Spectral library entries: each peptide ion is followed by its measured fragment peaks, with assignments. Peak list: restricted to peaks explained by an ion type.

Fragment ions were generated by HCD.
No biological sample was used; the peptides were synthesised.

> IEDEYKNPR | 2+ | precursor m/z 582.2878
(102.06,5) = imm(E)
(112.09,3) = imm(R-NH3)
(136.08,17) = imm(Y)
(175.12,13) = y(1)
(215.14,56) = a(2)
(217.08,8) = ED-CO internal
(227.07,6) = ED-H2O internal
(243.13,23) = b(2)
(245.08,18) = ED internal
(255.14,8) = y(2)-NH3
(257.66,2) = y(4)^2
(272.17,43) = y(2)
(292.17,8) = YK internal
(339.19,12) = y(5)^2
(356.11,4) = EDE-H2O internal
(358.16,16) = b(3)
(368.21,2) = y(3)-H2O
(369.19,12) = y(3)-NH3
(374.12,8) = EDE internal
(386.21,37) = y(3)
(394.71,17) = y(6)-H2O^2
(403.71,4) = y(6)^2
(406.21,2) = YKN internal
(408.14,3) = DEY internal
(452.71,3) = y(7)-NH3^2
(459.21,3) = a(4)
(461.22,21) = y(7)^2
(487.20,4) = b(4)
(497.28,4) = y(4)-NH3
(514.31,45) = y(4)
(516.74,27) = y(8)-H2O^2
(525.75,24) = y(8)^2
(535.25,2) = EYKN internal
(573.78,2) = prec-NH3^2
(660.35,4) = y(5)-NH3
(677.37,56) = y(5)
(788.40,5) = y(6)-H2O
(789.39,3) = y(6)-NH3
(806.42,39) = y(6)
(903.44,3) = y(7)-H2O
(904.42,6) = y(7)-NH3
(921.44,100) = y(7)
(1032.47,10) = y(8)-H2O
(1050.49,49) = y(8)
Probability: 99%

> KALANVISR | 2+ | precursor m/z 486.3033
(157.13,2) = AL-CO internal
(175.12,5) = y(1)
(182.13,3) = b(2)-H2O
(183.11,9) = b(2)-NH3
(185.13,2) = AL internal
(200.14,13) = b(2)
(245.12,3) = y(2)-NH3
(262.15,6) = y(2)
(285.23,1) = a(3)
(295.21,7) = b(3)-H2O
(296.20,4) = b(3)-NH3
(313.22,10) = b(3)
(356.27,2) = a(4)
(367.23,2) = b(4)-NH3
(375.23,11) = y(3)
(384.26,8) = b(4)
(474.30,10) = y(4)
(477.30,13) = prec-H2O^2
(477.79,87) = prec-NH3^2
(481.28,5) = b(5)-NH3
(498.31,1) = b(5)
(580.35,3) = b(6)-NH3
(588.35,31) = y(5)
(659.38,52) = y(6)
(710.45,4) = b(7)
(772.47,90) = y(7)
(797.49,2) = b(8)
(843.50,100) = y(8)
Probability: 99%